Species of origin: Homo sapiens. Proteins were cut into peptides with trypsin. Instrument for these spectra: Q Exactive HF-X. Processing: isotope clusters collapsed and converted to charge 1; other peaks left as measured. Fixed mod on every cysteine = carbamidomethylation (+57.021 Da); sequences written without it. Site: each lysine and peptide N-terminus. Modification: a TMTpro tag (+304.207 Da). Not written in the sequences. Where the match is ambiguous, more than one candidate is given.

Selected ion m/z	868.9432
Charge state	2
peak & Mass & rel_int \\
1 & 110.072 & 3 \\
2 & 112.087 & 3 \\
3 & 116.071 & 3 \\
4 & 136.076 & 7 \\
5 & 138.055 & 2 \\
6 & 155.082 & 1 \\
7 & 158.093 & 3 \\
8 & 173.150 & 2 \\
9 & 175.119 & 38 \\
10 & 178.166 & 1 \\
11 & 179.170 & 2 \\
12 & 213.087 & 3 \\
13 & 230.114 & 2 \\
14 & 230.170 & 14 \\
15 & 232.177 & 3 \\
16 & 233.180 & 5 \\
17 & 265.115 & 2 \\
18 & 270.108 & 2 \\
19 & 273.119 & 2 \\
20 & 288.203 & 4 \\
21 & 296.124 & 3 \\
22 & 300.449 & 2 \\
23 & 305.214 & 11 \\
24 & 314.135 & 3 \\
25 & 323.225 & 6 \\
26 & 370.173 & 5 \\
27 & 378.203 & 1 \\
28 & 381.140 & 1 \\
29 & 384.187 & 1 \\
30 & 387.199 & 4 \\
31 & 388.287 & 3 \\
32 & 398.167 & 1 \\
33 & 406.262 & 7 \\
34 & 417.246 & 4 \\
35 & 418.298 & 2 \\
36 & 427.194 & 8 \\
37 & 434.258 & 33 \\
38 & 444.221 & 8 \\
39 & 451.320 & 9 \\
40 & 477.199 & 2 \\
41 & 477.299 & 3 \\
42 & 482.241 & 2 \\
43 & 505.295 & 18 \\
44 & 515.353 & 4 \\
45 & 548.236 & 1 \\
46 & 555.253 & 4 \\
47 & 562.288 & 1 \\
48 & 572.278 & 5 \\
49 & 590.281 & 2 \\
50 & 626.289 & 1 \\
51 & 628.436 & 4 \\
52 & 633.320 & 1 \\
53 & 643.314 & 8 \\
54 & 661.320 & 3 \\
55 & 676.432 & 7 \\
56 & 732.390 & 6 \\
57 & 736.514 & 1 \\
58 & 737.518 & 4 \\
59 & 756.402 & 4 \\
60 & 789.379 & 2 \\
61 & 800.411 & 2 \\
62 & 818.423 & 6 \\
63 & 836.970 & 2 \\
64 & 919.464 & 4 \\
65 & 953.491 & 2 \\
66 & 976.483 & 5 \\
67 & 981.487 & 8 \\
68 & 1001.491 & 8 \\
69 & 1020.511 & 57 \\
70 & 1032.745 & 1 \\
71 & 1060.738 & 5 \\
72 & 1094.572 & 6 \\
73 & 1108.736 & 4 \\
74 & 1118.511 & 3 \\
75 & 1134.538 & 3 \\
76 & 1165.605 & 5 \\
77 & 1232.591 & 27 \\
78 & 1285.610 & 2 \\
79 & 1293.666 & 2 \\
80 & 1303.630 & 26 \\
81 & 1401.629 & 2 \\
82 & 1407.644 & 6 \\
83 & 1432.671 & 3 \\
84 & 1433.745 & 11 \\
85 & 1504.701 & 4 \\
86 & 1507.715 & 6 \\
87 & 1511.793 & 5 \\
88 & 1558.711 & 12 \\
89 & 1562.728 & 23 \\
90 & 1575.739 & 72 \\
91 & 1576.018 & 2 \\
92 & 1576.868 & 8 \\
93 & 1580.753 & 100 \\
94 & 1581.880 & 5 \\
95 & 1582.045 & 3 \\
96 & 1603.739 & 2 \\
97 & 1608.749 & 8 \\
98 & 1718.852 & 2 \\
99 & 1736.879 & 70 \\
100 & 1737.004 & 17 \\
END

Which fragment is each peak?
{"y1 +R": 175.119, "y3 +PD": 387.199, "y4 +G": 444.221, "y5 +Q": 572.278, "y6 +A": 643.314, "y7 +L": 756.402, "y8 +Y": 919.464, "y9 +T": 1020.511, "y11 +PD": 1232.591, "y12 +A": 1303.630, "b1 +E": 434.258, "b2 +A": 505.295, "b5 +PDT": 818.423, "b6 +Y": 981.487, "b7 +L": 1094.572, "b8 +A": 1165.605, "b9 +Q": 1293.666, "y1-NH3": 158.093, "y2-NH3": 273.119, "y3-NH3": 370.173, "y4-NH3": 427.194, "y5-NH3": 555.253, "y6-NH3": 626.289, "y10-NH3": 1118.511, "y12-H2O": 1285.610, "b5-H2O": 800.411, "a1": 406.262, "a2": 477.299, "a6": 953.491, "precursor": 1736.879, "int. GPD": 270.108, "int. PDT-H2O": 296.124, "int. PDT": 314.135, "int. TYL": 378.203, "int. QGPD": 398.167, "int. PDTY": 477.199, "int. PDTYL": 590.281, "int. PDTYLA": 661.320, "R-NH3 immonium": 112.087, "Y immonium": 136.076, "whole tag": 305.214}

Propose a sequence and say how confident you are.
EAPDTYLAQGPDR
Probability correct: 99%
Not ruled out: none

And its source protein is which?
NF-kappa-B inhibitor beta (NFKBIB, Q15653), residues 156 to 168.

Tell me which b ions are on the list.
b1, b2, b5, b6, b7, b8 and b9.

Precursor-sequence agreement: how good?
Theory gives m/z 868.9424; the error is then +1.0 ppm.